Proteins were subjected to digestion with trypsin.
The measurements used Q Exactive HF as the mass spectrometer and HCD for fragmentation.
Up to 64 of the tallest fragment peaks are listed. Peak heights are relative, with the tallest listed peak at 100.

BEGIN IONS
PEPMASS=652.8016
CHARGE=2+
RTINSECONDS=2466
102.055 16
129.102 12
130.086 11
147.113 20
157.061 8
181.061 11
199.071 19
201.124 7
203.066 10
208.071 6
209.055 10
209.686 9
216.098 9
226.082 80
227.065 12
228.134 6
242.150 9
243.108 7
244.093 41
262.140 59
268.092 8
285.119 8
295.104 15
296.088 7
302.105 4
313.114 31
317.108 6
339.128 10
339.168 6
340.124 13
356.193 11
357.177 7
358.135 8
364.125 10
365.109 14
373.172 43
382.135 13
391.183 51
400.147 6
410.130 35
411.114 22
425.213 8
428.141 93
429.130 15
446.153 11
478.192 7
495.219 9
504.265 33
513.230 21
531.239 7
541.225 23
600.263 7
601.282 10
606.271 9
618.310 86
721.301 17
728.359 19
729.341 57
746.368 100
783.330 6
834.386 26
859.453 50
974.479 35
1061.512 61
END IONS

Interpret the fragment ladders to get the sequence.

At charge 2+, a precursor m/z of 652.8016 gives a neutral mass of 1303.589 Da.

Take water plus a proton (19.018) as the start and read the y series from the C-terminus:
y1 147.113: +128.095 = K
y2 262.140: +115.027 = D
y3 391.183: +129.043 = E
y4 504.265: +113.082 = L/I
y5 618.310: +114.045 = N
y6 746.368: +128.058 = Q
y7 859.453: +113.085 = L/I
y8 974.479: +115.026 = D
y9 1061.512: +87.033 = S
Delta (MH+ - last y): 243.08 = a gap that could be D + Q, or E + N, or G + W

From a start of one proton (1.007), the b ions read from the N-terminal end:
b2 244.093: +243.086 = a gap that could be D + Q, or E + N, or G + W
b4 446.153: +202.060 = a gap that could be A + M, or D + S

The steps fix [243.086]SDLQNLEDK, where a mass stands for residues that they leave open. Each L may be isoleucine.

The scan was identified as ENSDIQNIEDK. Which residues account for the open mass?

243.086: EN, 243.086 by calculation
Calculated mass 1303.589 Da; observed 1303.589 Da.

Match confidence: 0.99
Fragment ions:
- 102.06: a1
- 129.10: y1-18
- 130.09: y1-17
- 147.11: y1
- 203.07: internal SD
- 216.10: a2
- 226.08: b2-18
- 227.07: b2-17
- 228.13: internal NI
- 242.15: internal IQ
- 243.11: internal QN
- 244.09: b2
- 262.14: y2
- 313.11: b3-18
- 317.11: internal NSD
- 356.19: internal IQN
- 357.18: internal DIQ
- 373.17: y3-18
- 391.18: y3
- 428.14: b4-18
- 446.15: b4
- 504.27: y4
- 541.23: b5-18
- 601.28: y5-17
- 618.31: y5
- 728.36: y6-18
- 729.34: y6-17
- 746.37: y6
- 783.33: b7-18
- 859.45: y7
- 974.48: y8
- 1061.51: y9
Apparently also in the isolation window: ENNIIDAGDSEK, charge 2, m/z 652.80; its peaks: b3 358.14, y6 606.27, y7 721.30, y8 834.39